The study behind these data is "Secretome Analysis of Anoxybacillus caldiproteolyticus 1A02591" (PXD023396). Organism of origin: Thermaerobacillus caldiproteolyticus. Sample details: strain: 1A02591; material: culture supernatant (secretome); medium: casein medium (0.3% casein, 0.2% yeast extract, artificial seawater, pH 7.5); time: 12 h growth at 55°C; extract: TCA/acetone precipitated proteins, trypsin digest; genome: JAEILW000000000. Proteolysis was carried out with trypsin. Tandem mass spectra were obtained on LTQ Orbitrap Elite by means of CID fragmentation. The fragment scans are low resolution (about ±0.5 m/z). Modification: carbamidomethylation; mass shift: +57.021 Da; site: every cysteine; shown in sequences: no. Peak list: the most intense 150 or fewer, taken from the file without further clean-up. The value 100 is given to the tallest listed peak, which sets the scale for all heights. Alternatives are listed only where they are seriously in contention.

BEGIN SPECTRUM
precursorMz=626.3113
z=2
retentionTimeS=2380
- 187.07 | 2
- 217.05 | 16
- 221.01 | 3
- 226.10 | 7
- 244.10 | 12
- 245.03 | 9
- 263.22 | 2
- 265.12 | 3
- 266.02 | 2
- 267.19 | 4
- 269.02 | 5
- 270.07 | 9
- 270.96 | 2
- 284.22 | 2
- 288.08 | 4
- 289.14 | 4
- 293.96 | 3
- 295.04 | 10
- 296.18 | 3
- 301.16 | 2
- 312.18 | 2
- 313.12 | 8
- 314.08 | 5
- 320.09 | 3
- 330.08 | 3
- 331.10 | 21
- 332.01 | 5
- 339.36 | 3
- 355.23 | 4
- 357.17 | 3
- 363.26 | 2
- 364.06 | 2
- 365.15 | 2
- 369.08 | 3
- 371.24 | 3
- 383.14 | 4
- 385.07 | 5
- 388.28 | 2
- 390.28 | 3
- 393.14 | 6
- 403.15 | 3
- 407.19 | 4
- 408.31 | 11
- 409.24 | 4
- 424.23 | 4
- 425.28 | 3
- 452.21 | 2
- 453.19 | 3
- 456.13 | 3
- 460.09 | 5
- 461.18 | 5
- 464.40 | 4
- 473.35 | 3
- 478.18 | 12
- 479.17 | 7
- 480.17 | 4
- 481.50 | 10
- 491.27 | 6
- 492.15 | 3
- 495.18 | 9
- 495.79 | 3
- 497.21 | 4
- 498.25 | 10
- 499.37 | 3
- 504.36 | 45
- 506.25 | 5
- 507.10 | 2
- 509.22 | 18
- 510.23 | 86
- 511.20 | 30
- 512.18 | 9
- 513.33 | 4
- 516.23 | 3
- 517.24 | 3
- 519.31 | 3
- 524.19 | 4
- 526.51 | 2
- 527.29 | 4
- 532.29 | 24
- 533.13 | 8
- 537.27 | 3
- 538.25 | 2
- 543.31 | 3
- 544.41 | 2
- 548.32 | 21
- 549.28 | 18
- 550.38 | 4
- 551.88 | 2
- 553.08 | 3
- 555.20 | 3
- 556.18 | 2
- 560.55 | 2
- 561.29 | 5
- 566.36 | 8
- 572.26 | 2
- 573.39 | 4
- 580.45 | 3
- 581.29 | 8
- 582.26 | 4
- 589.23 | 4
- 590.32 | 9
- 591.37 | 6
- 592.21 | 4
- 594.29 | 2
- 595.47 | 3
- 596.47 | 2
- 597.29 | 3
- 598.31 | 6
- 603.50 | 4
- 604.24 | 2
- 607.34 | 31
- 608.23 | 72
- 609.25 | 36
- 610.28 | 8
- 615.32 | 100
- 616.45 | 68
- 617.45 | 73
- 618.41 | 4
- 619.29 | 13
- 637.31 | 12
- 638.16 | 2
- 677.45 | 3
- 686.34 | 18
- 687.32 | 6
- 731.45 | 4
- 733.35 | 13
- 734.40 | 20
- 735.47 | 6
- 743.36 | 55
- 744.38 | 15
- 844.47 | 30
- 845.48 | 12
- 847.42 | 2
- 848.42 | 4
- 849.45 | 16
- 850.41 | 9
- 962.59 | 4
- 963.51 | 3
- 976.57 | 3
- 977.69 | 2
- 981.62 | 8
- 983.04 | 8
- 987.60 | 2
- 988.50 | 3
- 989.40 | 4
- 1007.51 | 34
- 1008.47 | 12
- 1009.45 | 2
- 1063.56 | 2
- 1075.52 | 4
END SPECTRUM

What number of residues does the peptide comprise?
It has 11 residues.

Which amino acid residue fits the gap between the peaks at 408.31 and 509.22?
They sit 100.91 apart, and that matches threonine (T) (residue mass 101.05).

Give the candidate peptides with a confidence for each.
MIYTGAPQNTR
Estimated confidence: 99%
Lower-ranked matches: n/a

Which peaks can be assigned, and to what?
a2+ 217.05
b3+ 408.31
b3+ M+1 409.24
b4-H2O+ 491.27
y9++ 504.36
b4+ 509.22
b5-H2O+ 548.32
b5+ 566.36
y5-H2O+ 597.29
y5-NH3+ 598.31
y5+ 615.32
precursor-H2O++ 617.45
b6-H2O+ 619.29
b6+ 637.31
b6+ M+1 638.16
y6+ 686.34
y6+ M+1 687.32
b7+ 734.40
b7+ M+1 735.47
y7+ 743.36
y7+ M+1 744.38
y8+ 844.47
y8+ M+1 845.48
y9+ 1007.51
y9+ M+1 1008.47